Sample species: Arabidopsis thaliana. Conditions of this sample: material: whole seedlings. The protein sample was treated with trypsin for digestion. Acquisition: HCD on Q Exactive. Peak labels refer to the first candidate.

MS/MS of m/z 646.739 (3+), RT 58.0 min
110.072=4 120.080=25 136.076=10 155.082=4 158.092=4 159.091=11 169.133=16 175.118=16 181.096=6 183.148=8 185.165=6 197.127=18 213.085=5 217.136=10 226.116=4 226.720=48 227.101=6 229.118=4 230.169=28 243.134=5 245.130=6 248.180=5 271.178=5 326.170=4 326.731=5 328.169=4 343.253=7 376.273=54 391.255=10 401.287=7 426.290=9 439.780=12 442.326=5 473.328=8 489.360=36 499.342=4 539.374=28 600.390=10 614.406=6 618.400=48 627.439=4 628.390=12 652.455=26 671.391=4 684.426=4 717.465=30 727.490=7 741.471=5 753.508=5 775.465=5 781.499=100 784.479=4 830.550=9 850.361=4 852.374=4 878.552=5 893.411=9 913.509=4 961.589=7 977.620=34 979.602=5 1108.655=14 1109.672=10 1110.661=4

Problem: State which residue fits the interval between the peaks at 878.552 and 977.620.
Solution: Gap of 99.068 observed, consistent with residue mass 99.068 for valine (V).

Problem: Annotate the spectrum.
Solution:
ion	m/z
y_1	376.273
y_2	489.360
y_3	618.400
y_4	717.465
y_5	830.550
y_6	961.589
b_2	426.290
b_3	539.374
b_4	652.455
b_5	781.499
b_6	878.552
b_7	977.620
b_8	1108.655
y_3-H2O	600.390
a_5	753.508
internal PV-CO	169.133
internal PV	197.127
internal ML-CO	217.136
internal EP	227.101
internal VE	229.118
internal LE	243.134
internal ML	245.130
internal EPV	326.170
internal PVM	328.169
cleaved tag	230.169
b_8 isotope	1109.672
b_8 2nd isotope	1110.661

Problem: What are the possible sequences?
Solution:
1. [+229.1629]-PVILEPVMLVELK[+229.1629], probability 99%

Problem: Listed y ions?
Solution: y1, y2, y3, y4, y5 and y6.

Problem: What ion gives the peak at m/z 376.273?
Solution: The signal at m/z 376.273 corresponds to y_1, namely the last residue (K), charge 1+.

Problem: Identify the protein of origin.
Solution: Elongation factor G-1, mitochondrial (MEFG1, Q9C641), residues 655 to 667; the same sequence is also encoded elsewhere (other genes: 3).